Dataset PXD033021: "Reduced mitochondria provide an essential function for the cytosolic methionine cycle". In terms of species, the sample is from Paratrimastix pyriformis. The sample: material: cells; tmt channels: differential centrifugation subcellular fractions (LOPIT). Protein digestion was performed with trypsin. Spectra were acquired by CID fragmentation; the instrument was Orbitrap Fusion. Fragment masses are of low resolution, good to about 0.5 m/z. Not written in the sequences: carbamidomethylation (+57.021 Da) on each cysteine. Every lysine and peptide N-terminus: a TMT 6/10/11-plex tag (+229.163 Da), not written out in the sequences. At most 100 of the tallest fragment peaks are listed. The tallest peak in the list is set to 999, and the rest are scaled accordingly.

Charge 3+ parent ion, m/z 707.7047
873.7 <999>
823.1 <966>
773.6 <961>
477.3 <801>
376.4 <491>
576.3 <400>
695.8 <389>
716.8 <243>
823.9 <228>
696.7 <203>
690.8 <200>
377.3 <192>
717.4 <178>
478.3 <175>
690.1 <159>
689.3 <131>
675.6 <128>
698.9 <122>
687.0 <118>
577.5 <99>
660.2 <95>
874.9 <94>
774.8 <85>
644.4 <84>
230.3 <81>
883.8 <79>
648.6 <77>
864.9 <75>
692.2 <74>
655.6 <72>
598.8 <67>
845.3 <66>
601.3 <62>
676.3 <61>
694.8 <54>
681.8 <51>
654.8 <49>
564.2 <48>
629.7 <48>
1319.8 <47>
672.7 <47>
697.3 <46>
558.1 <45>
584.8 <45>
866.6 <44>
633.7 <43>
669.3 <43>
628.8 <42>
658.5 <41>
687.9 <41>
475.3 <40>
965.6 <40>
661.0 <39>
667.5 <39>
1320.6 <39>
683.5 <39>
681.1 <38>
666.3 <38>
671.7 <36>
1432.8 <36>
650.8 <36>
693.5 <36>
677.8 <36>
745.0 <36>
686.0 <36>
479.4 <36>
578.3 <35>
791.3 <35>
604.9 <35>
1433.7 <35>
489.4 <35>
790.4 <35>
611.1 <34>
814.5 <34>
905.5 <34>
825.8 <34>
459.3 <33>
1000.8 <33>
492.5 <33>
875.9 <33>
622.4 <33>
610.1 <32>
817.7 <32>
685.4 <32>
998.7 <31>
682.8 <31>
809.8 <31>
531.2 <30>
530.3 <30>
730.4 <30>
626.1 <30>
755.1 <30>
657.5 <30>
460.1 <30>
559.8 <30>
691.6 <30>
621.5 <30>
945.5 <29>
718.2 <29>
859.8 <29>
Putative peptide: ASAAADEDEDDLLVTK
P(correct): 99%
PTMs: only the fixed ones; Explained intensity: 52%; Cleavages seen: 8 of 15; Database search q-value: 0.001; Species: Paratrimastix pyriformis; Residues whose order the peaks leave open: A1-A4, D6-E7, D8-D11
Labelled peaks: b3++ or y2-H2O++ = 230.3; y1+ = 376.4; y2+ = 477.3; y2+ isotope = 478.3; b4+ = 530.3; y3+ = 576.3; y3+ isotope = 577.5; b5+ = 601.3; b11++ = 660.2; y4+ = 689.3; b12++ = 716.8; b13++ = 773.6; b14++ = 823.1; b7+ = 845.3; b15++ = 873.7